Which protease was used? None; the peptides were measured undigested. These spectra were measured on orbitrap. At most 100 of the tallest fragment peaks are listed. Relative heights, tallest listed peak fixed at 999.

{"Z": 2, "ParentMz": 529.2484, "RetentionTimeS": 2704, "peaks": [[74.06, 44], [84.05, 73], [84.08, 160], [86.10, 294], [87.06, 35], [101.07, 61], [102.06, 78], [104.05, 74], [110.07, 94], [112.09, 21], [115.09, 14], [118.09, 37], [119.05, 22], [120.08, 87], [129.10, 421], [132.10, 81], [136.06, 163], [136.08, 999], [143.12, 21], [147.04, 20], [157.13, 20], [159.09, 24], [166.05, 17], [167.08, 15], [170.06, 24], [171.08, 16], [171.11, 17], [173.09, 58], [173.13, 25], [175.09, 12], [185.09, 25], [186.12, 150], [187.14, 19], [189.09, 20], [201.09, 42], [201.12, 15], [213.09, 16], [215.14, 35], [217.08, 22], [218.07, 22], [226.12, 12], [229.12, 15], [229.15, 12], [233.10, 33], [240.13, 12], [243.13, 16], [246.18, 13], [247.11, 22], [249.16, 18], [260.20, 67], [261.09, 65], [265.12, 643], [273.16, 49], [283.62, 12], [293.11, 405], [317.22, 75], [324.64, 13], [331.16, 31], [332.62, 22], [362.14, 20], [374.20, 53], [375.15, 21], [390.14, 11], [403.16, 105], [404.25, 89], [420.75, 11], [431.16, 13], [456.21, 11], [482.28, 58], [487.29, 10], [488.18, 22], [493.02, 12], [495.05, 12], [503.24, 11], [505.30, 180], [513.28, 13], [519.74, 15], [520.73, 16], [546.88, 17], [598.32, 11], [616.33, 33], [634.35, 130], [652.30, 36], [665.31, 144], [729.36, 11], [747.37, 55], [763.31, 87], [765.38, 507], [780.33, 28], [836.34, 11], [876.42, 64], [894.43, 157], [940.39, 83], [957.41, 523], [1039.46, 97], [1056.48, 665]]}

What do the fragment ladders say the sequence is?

A neutral mass of 1056.482 Da follows from the precursor at m/z 529.2484 with charge 2+.

y fragments, read from the C-terminus, starting with one water and one proton (19.018):
y1 132.10: +113.08 = L/I
y2 260.20: +128.10 = K
y3 317.22: +57.02 = G
y4 404.25: +87.03 = S
y5 505.30: +101.05 = T
y7 765.38: +260.08 = a gap that fits E + M (order open)
y8 894.43: +129.05 = E
Step from the last y ion to MH+: 163.06 = Y

Partial sequence: YE<260.08>TSGKL. Any L could be I.

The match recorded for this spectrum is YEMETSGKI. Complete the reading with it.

- ME: calculated 260.083, observed 260.08
The whole peptide comes to 1056.480 Da, against 1056.482 measured.

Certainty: 99%
Peak annotations: Imm-T = 74.06; Imm-E-H2O = 84.05; Imm-K-NH3 = 84.08; Imm-L/I = 86.10; Imm-E = 102.06; Imm-M = 104.05; y1 = 132.10; Imm-Y = 136.08; internal TS-H2O = 171.08; internal GK = 186.12; internal TS = 189.09; internal EM-CO = 233.10; y2 = 260.20; internal EM = 261.09; a2 = 265.12; internal SGK = 273.16; b2 = 293.11; y3 = 317.22; internal MET = 362.14; internal TSGK = 374.20; internal ETSG = 375.15; y4 = 404.25; y5-H2O = 487.29; y5 = 505.30; y6-H2O = 616.33; y7-H2O = 747.37; y7 = 765.38; y8-H2O = 876.42; y8 = 894.43